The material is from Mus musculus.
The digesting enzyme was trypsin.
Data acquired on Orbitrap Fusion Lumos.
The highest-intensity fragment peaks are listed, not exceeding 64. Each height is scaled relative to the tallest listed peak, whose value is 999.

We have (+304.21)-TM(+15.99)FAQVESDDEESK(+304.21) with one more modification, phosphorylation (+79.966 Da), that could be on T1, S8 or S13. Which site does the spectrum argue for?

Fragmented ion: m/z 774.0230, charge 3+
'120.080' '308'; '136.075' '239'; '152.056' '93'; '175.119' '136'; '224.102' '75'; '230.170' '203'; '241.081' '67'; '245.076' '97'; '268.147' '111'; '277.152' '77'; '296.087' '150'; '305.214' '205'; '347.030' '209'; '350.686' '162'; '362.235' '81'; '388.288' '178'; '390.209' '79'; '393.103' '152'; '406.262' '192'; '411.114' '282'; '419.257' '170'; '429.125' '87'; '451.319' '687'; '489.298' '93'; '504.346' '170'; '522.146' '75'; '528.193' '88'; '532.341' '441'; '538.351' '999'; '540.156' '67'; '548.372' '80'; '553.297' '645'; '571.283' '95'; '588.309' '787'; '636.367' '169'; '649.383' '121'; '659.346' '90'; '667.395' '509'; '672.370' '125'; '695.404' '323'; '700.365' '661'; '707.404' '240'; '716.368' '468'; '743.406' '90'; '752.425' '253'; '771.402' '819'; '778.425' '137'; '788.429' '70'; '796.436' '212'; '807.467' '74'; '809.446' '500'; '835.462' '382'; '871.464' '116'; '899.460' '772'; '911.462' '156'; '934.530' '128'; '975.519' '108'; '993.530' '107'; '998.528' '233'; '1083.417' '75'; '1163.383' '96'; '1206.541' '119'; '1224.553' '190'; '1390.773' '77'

The modification is located at S8, i.e. (+304.21)-TM(+15.99)FAQVES(+79.97)DDEESK(+304.21). There is a fit between y2 at 538.351, y3 at 667.395 and y4 at 796.436 and S8, and none between y2 at 538.351, y3 at 667.395 and y4 at 796.436 and S13. The modification must be on S8, not on T1, to fit b3 at 700.365, b4 at 771.402 and b5 at 899.460.

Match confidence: almost certain, 99%
Peak identities:
- Imm-F, 120.08
- int(DE), 245.08
- intact tag, 305.21
- y4-17^2, 390.21
- b1, 406.26
- y1, 451.32
- b2-64, 489.30
- y2, 538.35
- b2, 553.30
- b3-64, 636.37
- y3-18, 649.38
- y3, 667.40
- a3, 672.37
- b3, 700.37
- b4-64, 707.40
- a4, 743.41
- b4, 771.40
- y4-18, 778.43
- y4, 796.44
- b5-64, 835.46
- a5, 871.46
- b5, 899.46
- y5, 911.46
- b6-64, 934.53
- b6, 998.53
- y8-98, 1224.55